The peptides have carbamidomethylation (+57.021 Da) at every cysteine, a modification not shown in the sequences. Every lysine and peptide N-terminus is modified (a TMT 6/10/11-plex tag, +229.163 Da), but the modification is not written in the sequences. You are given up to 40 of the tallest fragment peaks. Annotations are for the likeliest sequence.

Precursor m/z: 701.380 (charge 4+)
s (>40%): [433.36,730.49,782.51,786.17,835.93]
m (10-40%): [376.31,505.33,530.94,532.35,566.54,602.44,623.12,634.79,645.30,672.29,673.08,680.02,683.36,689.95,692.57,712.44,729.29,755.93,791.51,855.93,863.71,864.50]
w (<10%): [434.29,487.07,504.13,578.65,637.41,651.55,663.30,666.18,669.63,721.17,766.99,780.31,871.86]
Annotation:
* 376.31 = y1
* 651.55 = b4
* 672.29 = b10^2
* 721.17 = b11^2
* 730.49 = y10^2
* 780.31 = y11^2
* 871.86 = y13^2
ID: NIPPYFVALVPQEEELDDQK
Certainty: 90%
Mods: only the fixed ones
Molecular formula: C123[13C]8H202N26[15N]2O39
Calculated monoisotopic mass: 2801.4893 Da
Cleavages seen: 6 of 19
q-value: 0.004
From protein: X-ray repair cross-complementing protein 6 (XRCC6, P12956)
Organism: Homo sapiens

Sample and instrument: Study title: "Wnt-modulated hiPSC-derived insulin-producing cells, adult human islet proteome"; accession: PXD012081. Sample origin: Homo sapiens. Sample conditions: run type: fraction series; material: hiPSC-derived pancreatic endocrine cells and adult pancreatic islets (mixed in TMT pool); extract: basic pH reversed-phase peptide fraction. Protein cleavage by trypsin. Instrument: Orbitrap Fusion; fragmentation: CID. MS2 resolution: low (0.5 m/z tolerance).